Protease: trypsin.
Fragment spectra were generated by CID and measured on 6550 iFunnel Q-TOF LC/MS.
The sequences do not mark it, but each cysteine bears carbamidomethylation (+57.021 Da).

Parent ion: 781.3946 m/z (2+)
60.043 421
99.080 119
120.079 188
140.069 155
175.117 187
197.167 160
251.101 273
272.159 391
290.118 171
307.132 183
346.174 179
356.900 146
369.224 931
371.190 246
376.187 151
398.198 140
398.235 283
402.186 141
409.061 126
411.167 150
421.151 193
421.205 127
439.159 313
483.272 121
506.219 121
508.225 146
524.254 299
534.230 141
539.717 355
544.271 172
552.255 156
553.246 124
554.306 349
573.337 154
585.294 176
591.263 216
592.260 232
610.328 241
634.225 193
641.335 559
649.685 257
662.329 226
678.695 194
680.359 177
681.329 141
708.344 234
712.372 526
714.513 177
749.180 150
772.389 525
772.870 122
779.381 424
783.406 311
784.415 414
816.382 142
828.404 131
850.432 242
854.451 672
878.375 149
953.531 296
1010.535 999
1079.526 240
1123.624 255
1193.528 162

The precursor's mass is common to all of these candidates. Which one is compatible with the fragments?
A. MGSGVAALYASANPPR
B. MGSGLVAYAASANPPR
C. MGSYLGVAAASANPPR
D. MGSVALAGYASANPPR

Answer: C
Looking at matched b and y ions, we get 7 for A, 9 for B, 16 for C and 7 for D.

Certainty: 99%
Annotated peaks: 175.117 -> y1 | 369.224 -> y3 | 483.272 -> y4 | 554.306 -> y5 | 641.335 -> y6 | 712.372 -> y7 | 783.406 -> y8 | 854.451 -> y9 | 953.531 -> y10 | 1010.535 -> y11 | 1123.624 -> y12 | 439.159 -> b4 | 552.255 -> b5 | 708.344 -> b7 | 779.381 -> b8 | 1079.526 -> b12 | 421.151 -> b4-H2O | 534.230 -> b5-H2O | 591.263 -> b6-H2O | 524.254 -> a5 | 772.389 -> p-H2O 2+ | 772.870 -> p-NH3 2+ | 251.101 -> int(SY) | 60.043 -> imm. S